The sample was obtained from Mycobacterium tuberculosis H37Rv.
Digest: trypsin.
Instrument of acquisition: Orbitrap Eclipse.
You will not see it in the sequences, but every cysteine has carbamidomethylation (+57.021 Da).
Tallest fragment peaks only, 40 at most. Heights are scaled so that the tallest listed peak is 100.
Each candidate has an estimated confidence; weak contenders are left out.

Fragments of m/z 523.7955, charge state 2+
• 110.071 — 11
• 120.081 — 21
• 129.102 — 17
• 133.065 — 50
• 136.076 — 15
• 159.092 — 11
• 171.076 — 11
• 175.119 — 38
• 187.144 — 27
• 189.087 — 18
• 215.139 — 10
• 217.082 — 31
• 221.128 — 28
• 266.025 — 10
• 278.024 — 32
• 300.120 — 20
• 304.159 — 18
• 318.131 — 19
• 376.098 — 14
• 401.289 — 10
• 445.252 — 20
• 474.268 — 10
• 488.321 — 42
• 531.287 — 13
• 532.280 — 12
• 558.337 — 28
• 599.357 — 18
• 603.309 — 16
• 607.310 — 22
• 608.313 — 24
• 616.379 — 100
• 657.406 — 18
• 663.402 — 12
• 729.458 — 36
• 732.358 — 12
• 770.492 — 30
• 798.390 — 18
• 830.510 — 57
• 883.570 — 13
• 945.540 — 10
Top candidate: TDTIQSLLR
Confidence: 0.99
Runners-up: none in contention
Mods: none | Chemical formula: C44H79N13O16 | Protein match: Medium/long-chain-fatty-acid--CoA ligase FadD17 (fadD1, P72007) | Protein's organism: Mycobacterium tuberculosis | Observed mass: 1045.576 Da | Residues the ladder does not order: none
Ion assignments: 175.119 is y1; 401.289 is y3; 488.321 is y4; 616.379 is y5; 729.458 is y6; 830.510 is y7; 945.540 is y8; 217.082 is b2; 318.131 is b3; 599.357 is y5-17; 300.120 is b3-18; 189.087 is a2
Looks chimeric with: LTDDDKLLVLAQAR (3+), giving 215.139 is b2; 445.252 is y4; 558.337 is y5; 657.406 is y6; 770.492 is y7; 883.570 is y8